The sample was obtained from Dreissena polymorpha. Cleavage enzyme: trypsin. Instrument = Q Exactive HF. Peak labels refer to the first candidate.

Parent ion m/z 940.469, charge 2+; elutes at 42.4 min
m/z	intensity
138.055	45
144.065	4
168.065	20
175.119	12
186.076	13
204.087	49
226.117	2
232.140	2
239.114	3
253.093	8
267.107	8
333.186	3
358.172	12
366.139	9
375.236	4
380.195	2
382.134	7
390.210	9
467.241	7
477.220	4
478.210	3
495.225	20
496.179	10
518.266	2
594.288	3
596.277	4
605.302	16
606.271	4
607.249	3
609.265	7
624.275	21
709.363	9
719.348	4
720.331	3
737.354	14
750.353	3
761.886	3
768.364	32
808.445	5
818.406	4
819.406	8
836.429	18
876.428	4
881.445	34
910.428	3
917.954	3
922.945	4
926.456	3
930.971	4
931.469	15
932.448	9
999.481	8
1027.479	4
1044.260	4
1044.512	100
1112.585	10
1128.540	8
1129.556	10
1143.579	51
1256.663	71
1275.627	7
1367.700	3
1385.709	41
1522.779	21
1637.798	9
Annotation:
175.119 → y1
232.140 → y2
333.186 → y3
390.210 → y4
518.266 → y5
605.302 → y6
768.364 → y7
881.445 → y8
1044.512 → y9
1143.579 → y10
1256.663 → y11
1385.709 → y12
1522.779 → y13
761.886 → y13^2
1637.798 → y14
819.406 → y14^2
876.428 → y15^2
358.172 → b3
495.225 → b4
624.275 → b5
737.354 → b6
836.429 → b7
999.481 → b8
1112.585 → b9
1275.627 → b10
750.353 → y7-H2O
1027.479 → y9-NH3
1367.700 → y12-H2O
226.117 → b2-NH3
477.220 → b4-H2O
478.210 → b4-NH3
606.271 → b5-H2O
607.249 → b5-NH3
719.348 → b6-H2O
720.331 → b6-NH3
818.406 → b7-H2O
596.277 → a5
709.363 → a6
931.469 → precursor-H2O^2
239.114 → int. HE-CO
253.093 → int. DH
267.107 → int. HE
380.195 → int. HEL
382.134 → int. DHE
496.179 → int. NDHE
Call: KNDHELVYLYSQGTGR - 99%
PTMs: none
Elemental formula: C82H126N24O27
Calculated monoisotopic mass: 1878.9224 Da
Explained intensity: 75%
Source protein: C1q domain-containing protein (DPMN_104995, A0A9D4K0J0)
Organism: Dreissena polymorpha
Measured neutral mass: 1878.923 Da
Order not fixed by the main ion series: none